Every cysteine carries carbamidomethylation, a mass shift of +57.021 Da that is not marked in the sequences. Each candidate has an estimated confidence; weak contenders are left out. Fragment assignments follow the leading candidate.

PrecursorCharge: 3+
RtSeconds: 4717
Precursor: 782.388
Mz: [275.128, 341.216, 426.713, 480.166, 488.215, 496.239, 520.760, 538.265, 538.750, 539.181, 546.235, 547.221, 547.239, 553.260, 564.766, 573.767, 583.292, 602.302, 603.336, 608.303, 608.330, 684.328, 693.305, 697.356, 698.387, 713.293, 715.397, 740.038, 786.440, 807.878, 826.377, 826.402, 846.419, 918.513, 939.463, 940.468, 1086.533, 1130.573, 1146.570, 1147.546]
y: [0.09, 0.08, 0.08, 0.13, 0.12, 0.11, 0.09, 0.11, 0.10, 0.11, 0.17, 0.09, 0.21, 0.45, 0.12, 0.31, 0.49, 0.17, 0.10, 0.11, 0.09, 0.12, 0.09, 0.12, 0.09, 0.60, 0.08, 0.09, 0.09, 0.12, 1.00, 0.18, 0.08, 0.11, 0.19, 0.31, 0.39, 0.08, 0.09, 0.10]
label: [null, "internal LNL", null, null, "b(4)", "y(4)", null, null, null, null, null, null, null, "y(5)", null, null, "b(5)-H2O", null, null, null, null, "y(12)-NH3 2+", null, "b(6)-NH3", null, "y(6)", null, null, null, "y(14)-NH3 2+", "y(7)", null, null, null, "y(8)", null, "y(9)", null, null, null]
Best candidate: EMLNLLCSNALFIICGFDSK - 90%
Modified residues: only the fixed ones
Calculated monoisotopic mass: 2344.1265 Da
Explained intensity: 52%
Bonds covered: 7 of 19

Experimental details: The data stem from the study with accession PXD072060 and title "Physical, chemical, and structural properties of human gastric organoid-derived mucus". Species listed for the study: Homo sapiens and Sus scrofa domesticus. Cleaved with trypsin. Acquired on Bruker Daltonics timsTOF series.